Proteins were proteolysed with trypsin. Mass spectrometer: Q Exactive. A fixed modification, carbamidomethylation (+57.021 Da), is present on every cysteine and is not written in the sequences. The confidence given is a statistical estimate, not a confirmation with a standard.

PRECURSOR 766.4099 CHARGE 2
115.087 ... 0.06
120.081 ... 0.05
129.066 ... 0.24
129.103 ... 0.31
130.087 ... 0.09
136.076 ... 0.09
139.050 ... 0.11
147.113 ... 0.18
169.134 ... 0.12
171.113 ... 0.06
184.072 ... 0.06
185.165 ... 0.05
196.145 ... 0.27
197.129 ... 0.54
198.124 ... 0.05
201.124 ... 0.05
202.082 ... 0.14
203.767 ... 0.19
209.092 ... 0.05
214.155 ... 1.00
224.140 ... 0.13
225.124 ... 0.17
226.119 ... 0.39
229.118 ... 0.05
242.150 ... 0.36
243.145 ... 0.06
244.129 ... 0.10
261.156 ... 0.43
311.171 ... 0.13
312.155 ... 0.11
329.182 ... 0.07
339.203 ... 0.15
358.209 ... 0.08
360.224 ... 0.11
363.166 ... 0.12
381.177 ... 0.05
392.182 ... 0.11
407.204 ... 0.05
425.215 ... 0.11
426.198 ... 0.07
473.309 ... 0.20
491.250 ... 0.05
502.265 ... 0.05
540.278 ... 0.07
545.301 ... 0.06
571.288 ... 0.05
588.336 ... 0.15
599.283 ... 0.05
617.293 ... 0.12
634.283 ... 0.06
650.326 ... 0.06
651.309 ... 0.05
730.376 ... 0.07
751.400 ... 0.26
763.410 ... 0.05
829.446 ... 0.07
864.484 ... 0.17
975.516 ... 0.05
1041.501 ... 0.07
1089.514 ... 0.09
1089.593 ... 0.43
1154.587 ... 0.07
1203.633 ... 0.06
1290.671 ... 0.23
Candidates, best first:
1. QISNPQIYDLVNK (99%)
Explained intensity: 74%; Order taken from the database: Q1-I2
Peak labels:
115.087 ... 0.06 [unassigned]
120.081 ... 0.05 [unassigned]
129.066 ... 0.24 [unassigned]
129.103 ... 0.31 [y1-H2O+]
130.087 ... 0.09 [y1-NH3+]
136.076 ... 0.09 [immonium Y]
139.050 ... 0.11 [unassigned]
147.113 ... 0.18 [y1+]
169.134 ... 0.12 [unassigned]
171.113 ... 0.06 [unassigned]
184.072 ... 0.06 [internal-SN-H2O]
185.165 ... 0.05 [unassigned]
196.145 ... 0.27 [unassigned]
197.129 ... 0.54 [unassigned]
198.124 ... 0.05 [internal-PQ-CO]
201.124 ... 0.05 [internal-IS]
202.082 ... 0.14 [internal-SN]
203.767 ... 0.19 [unassigned]
209.092 ... 0.05 [unassigned]
214.155 ... 1.00 [a2+]
224.140 ... 0.13 [b2-H2O+]
225.124 ... 0.17 [b2-NH3+]
226.119 ... 0.39 [internal-PQ]
229.118 ... 0.05 [internal-DL]
242.150 ... 0.36 [b2+]
243.145 ... 0.06 [y2-H2O+]
244.129 ... 0.10 [y2-NH3+]
261.156 ... 0.43 [y2+]
311.171 ... 0.13 [b3-H2O+]
312.155 ... 0.11 [b3-NH3+]
329.182 ... 0.07 [b3+]
339.203 ... 0.15 [internal-PQI]
358.209 ... 0.08 [unassigned]
360.224 ... 0.11 [y3+]
363.166 ... 0.12 [unassigned]
381.177 ... 0.05 [unassigned]
392.182 ... 0.11 [internal-IYD]
407.204 ... 0.05 [unassigned]
425.215 ... 0.11 [b4-H2O+]
426.198 ... 0.07 [b4-NH3+]
473.309 ... 0.20 [y4+]
491.250 ... 0.05 [internal-YDLV]
502.265 ... 0.05 [internal-PQIY]
540.278 ... 0.07 [b5+]
545.301 ... 0.06 [y9++]
571.288 ... 0.05 [unassigned]
588.336 ... 0.15 [y5+]
599.283 ... 0.05 [unassigned]
617.293 ... 0.12 [internal-PQIYD]
634.283 ... 0.06 [unassigned]
650.326 ... 0.06 [b6-H2O+]
651.309 ... 0.05 [b6-NH3+]
730.376 ... 0.07 [internal-PQIYDL]
751.400 ... 0.26 [y6+]
763.410 ... 0.05 [b7-H2O+]
829.446 ... 0.07 [unassigned]
864.484 ... 0.17 [y7+]
975.516 ... 0.05 [y8-NH3+]
1041.501 ... 0.07 [b9-H2O+]
1089.514 ... 0.09 [unassigned]
1089.593 ... 0.43 [y9+]
1154.587 ... 0.07 [b10-H2O+]
1203.633 ... 0.06 [y10+]
1290.671 ... 0.23 [y11+]